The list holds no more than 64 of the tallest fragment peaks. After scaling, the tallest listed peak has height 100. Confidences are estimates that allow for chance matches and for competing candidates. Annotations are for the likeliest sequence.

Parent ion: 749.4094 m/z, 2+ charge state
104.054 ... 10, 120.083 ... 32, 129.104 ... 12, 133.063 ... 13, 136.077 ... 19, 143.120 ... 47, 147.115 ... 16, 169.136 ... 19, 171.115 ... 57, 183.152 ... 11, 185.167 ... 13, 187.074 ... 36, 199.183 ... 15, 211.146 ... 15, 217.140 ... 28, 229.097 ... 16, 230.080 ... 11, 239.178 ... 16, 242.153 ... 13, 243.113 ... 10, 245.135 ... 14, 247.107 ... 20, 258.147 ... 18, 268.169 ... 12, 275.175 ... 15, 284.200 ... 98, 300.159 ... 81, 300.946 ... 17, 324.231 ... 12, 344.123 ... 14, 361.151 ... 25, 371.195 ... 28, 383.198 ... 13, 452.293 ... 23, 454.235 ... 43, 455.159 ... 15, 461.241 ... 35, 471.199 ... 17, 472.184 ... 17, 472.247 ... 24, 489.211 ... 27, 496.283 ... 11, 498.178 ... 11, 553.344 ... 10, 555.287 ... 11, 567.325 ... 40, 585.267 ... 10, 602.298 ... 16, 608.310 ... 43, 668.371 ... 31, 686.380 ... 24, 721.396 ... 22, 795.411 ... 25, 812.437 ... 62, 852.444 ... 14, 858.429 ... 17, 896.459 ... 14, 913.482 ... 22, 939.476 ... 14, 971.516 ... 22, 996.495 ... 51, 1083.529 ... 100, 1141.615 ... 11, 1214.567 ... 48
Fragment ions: 300.16 -> b3 | 812.44 -> y7 | 454.24 -> b5-H2O | 567.33 -> b6-H2O | 187.07 -> b2 | 668.37 -> b7-H2O | 371.20 -> b4 | 489.21 -> y4 | 361.15 -> y3 | 795.41 -> y7-NH3 | 472.25 -> b5 | 686.38 -> b7 | 452.29 -> internal PIIQ | 913.48 -> y8 | 247.11 -> y2 | 472.18 -> y4-NH3 | 471.20 -> y4-H2O | 229.10 -> y2-H2O | 602.30 -> y5 | 344.12 -> y3-NH3 | 896.46 -> y8-NH3 | 133.06 -> y1 | 324.23 -> internal PII | 230.08 -> y2-NH3 | 585.27 -> y5-NH3
Proposed peptides:
* DALATLTPIIQNNN: 99%
Elemental formula: C64H108N18O23 | Error: +13.9 ppm | Matched intensity: 41% | Bond coverage: 11 of 13 | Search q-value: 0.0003 | From protein: Pseudouridine synthase (C122C_0330, A0A9Q3SXQ6) | Organism: Leuconostoc gasicomitatum | Precursor neutral mass: 1496.804 Da | Stretches of unproven order: D1-A2, P8-I9
Probably mixed in: GILMSGSMIFGEQK, charge 2, m/z 749.38; its peaks: 147.12 -> y1 | 171.12 -> b2 | 275.18 -> y2 | 284.20 -> b3 | 461.24 -> y4 | 608.31 -> y5 | 721.40 -> y6 | 852.44 -> y7 | 939.48 -> y8 | 996.50 -> y9 | 1083.53 -> y10 | 1214.57 -> y11

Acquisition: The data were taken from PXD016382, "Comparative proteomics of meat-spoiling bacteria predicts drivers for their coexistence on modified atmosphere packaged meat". The sample: material: bacterial cells; medium: meat simulation medium; time: exponential growth phase. Digest: trypsin. For these measurements the instrument was Q Exactive HF-X and fragmentation was done by HCD.